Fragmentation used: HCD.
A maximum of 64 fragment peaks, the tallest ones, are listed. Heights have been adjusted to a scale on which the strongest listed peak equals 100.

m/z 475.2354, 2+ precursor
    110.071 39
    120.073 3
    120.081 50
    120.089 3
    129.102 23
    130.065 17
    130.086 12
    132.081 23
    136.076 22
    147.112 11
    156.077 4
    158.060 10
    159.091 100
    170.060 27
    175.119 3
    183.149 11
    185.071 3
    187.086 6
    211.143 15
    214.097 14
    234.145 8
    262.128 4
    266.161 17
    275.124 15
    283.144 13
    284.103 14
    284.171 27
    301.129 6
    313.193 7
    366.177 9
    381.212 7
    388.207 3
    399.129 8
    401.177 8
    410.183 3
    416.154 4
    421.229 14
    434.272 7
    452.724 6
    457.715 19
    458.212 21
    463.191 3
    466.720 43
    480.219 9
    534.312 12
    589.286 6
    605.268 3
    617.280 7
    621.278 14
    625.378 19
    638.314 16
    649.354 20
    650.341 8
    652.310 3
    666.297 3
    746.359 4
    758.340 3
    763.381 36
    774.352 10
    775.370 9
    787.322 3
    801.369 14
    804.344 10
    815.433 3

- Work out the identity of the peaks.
  y1 +K 147.112
y2 +H 284.171
y3 +H 421.229
y4 +I 534.312
y6 +ND 763.381
b2 +WN 301.129
b3 +D 416.154
b5 +IH 666.297
y1-H2O 129.102
y1-NH3 130.086
y2-H2O 266.161
y6-NH3 746.359
b2-NH3 284.103
b3-NH3 399.129
precursor-NH3++ 466.720
int(HH) 275.124
int(DIH) 366.177
int(IHH) 388.207
int(NDIH) 480.219
imm. H 110.071
imm. W 159.091

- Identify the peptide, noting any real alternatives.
  WNDIHHK
Confidence: confident

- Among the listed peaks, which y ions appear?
  y1, y2, y3, y4 and y6.

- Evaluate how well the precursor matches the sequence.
  theoretical_mz=475.2356; error=-0.4 ppm.